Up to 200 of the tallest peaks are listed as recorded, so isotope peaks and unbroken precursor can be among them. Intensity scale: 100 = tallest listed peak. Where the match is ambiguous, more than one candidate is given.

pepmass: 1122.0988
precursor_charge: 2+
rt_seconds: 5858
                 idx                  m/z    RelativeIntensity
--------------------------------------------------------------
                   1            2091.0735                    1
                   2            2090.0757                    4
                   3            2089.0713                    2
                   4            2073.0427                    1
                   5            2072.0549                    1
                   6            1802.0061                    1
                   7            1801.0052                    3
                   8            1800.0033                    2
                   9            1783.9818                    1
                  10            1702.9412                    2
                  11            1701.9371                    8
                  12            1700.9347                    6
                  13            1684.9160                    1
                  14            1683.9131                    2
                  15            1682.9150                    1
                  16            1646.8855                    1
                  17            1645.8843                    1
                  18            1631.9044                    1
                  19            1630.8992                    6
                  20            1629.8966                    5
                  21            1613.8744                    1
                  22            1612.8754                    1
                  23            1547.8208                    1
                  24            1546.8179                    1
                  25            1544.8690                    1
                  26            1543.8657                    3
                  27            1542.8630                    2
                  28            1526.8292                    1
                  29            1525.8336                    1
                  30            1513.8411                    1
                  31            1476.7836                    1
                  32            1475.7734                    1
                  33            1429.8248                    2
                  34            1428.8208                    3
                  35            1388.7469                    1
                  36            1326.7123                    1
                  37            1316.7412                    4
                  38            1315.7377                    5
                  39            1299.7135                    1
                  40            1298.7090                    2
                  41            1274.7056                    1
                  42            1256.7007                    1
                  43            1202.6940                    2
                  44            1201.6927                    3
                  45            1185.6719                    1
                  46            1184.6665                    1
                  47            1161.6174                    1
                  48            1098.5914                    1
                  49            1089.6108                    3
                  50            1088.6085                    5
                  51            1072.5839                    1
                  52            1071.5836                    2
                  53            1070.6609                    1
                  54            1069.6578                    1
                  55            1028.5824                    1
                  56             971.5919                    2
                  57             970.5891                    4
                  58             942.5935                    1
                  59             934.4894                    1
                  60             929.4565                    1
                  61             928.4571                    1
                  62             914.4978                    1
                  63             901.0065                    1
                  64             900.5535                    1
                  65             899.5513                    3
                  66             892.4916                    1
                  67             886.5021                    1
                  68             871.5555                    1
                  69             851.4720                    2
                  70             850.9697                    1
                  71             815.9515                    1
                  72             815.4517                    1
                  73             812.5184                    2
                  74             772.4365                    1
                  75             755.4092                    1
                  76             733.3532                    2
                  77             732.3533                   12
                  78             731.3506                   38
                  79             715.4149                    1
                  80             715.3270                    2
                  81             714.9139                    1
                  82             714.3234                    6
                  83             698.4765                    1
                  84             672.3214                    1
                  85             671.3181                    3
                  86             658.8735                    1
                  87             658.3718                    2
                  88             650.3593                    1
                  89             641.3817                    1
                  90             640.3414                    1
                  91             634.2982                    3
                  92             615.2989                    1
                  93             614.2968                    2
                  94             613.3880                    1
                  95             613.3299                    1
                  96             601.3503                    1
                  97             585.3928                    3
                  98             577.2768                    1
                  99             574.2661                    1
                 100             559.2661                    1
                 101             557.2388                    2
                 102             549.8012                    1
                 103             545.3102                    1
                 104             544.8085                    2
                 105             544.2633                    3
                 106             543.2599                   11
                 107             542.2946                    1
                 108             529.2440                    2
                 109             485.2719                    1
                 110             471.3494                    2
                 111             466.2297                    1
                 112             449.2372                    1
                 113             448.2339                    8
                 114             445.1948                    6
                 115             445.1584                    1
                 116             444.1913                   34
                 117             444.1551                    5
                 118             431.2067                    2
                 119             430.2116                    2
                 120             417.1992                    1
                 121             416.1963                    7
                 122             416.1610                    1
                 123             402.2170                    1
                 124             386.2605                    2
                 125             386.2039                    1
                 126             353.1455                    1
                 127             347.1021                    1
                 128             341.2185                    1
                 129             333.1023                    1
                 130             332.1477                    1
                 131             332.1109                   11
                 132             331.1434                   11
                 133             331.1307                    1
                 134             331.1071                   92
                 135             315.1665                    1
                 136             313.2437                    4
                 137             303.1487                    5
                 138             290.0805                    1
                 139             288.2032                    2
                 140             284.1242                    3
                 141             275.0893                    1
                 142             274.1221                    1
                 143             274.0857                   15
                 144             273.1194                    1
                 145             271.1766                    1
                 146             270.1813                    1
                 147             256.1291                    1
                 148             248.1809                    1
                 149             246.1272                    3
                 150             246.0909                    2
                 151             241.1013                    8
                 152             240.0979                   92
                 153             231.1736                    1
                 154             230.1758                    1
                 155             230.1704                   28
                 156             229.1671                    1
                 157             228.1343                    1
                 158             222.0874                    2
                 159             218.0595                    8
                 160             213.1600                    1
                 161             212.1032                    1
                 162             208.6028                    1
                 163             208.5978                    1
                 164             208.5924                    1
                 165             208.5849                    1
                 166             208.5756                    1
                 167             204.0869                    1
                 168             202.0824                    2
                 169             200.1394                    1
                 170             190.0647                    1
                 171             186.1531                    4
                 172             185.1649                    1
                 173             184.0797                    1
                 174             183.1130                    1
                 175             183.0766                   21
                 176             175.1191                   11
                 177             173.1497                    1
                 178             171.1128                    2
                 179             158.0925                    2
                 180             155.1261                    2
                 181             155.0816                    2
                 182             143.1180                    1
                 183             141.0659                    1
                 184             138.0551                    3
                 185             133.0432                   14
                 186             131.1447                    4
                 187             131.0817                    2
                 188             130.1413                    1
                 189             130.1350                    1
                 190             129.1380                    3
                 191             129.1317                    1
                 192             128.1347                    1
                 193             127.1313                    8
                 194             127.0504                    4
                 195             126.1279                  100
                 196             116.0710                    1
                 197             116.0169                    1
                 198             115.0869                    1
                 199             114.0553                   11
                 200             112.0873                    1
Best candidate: [Acetyl]-AC[Carbamidomethyl]GLVASNLNLK[TMT6plex]PGEC[Carbamidomethyl]LR [secure]
Mods: acetylation on the N-terminus, carbamidomethylation on C2, a TMT 6/10/11-plex tag on K12 and carbamidomethylation on C16
Precursor mass error: +2.9 ppm
Explained intensity: 72%
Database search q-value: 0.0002
Protein match: Galectin-1 (LGALS1, P09382)
Order not fixed by the main ion series: none
Fragment annotation:
- immonium R-NH3, 112.0873
- b1, 114.0553
- reporter ion, 126.1279
- reporter ion, 127.1313
- reporter ion, 128.1347
- reporter ion, 129.1317
- reporter ion, 129.1380
- reporter ion, 130.1350
- reporter ion, 130.1413
- reporter ion, 131.1447
- immonium C(cam), 133.0432
- int GL-CO, 143.1180
- int PG, 155.0816
- y1-NH3, 158.0925
- int GL, 171.1128
- y1, 175.1191
- int LV-CO, 185.1649
- int C[Carbamidomethyl]G-CO, 190.0647
- int NL-CO, 200.1394
- int SN, 202.0824
- int LV, 213.1600
- int C[Carbamidomethyl]G, 218.0595
- int NL, 228.1343
- tag ion, 230.1704
- tag ion M+1, 231.1736
- a2, 246.0909
- int C[Carbamidomethyl]L-CO, 246.1272
- int GLV, 270.1813
- y2-NH3, 271.1766
- int ASN, 273.1194
- b2, 274.0857
- int C[Carbamidomethyl]L, 274.1221
- b2 M+1, 275.0893
- int PGE, 284.1242
- y2, 288.2032
- int EC[Carbamidomethyl], 290.0805
- int SNL, 315.1665
- b3, 331.1071
- int C[Carbamidomethyl]GL, 331.1434
- b3 M+1, 332.1109
- int C[Carbamidomethyl]GL M+1, 332.1477
- int LNL, 341.2185
- int GEC[Carbamidomethyl], 347.1021
- int ASNL, 386.2039
- a4, 416.1963
- a4 M+1, 417.1992
- int C[Carbamidomethyl]GLV, 430.2116
- y3-NH3, 431.2067
- int PGEC[Carbamidomethyl], 444.1551
- b4, 444.1913
- int PGEC[Carbamidomethyl] M+1, 445.1584
- b4 M+1, 445.1948
- y3, 448.2339
- y3 M+1, 449.2372
- int LK[TMT6plex], 471.3494
- b5, 543.2599
- b5 M+1, 544.2633
- int PGEC[Carbamidomethyl]L, 557.2388
- y4-H2O, 559.2661
- y4, 577.2768
- int NLK[TMT6plex], 585.3928
- b6, 614.2968
- b6 M+1, 615.2989
- y5, 634.2982
- int K[TMT6plex]PGE, 641.3817
- y9(2+), 658.3718
- y9(2+) M+1, 658.8735
- int LNLK[TMT6plex], 698.4765
- y6-NH3, 714.3234
- y10(2+), 714.9139
- y6-NH3 M+1, 715.3270
- y10(2+) M+1, 715.4149
- y6, 731.3506
- y6 M+1, 732.3533
- y6 M+2, 733.3532
- y12(2+), 815.4517
- y12(2+) M+1, 815.9515
- y13(2+), 850.9697
- y13(2+) M+1, 851.4720
- b9, 928.4571
- b9 M+1, 929.4565
- y7-NH3, 1071.5836
- y7-NH3 M+1, 1072.5839
- y7, 1088.6085
- y7 M+1, 1089.6108
- y8-NH3, 1184.6665
- y8-NH3 M+1, 1185.6719
- y8, 1201.6927
- y8 M+1, 1202.6940
- y9-NH3, 1298.7090
- y9-NH3 M+1, 1299.7135
- y9, 1315.7377
- y9 M+1, 1316.7412
- y10, 1428.8208
- y10 M+1, 1429.8248
- y11-NH3, 1525.8336
- y11-NH3 M+1, 1526.8292
- y11, 1542.8630
- y11 M+1, 1543.8657
- y11 M+2, 1544.8690
- y12-NH3, 1612.8754
- y12-NH3 M+1, 1613.8744
- y12, 1629.8966
- y12 M+1, 1630.8992
- y12 M+2, 1631.9044
- y13-H2O, 1682.9150
- y13-NH3, 1683.9131
- y13-NH3 M+1, 1684.9160
- y13, 1700.9347
- y13 M+1, 1701.9371
- y13 M+2, 1702.9412
- y14, 1800.0033
- y14 M+1, 1801.0052
- y14 M+2, 1802.0061

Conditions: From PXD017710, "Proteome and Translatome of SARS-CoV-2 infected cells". In terms of species, the sample is from Homo sapiens. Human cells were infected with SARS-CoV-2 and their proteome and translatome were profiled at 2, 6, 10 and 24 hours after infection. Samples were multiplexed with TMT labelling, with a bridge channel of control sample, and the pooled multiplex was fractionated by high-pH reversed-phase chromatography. The sample: run type: fraction series; material: cells; fraction: 5. The protein sample was treated with trypsin for digestion. Mass spectrometer Q Exactive HF, fragmentation HCD.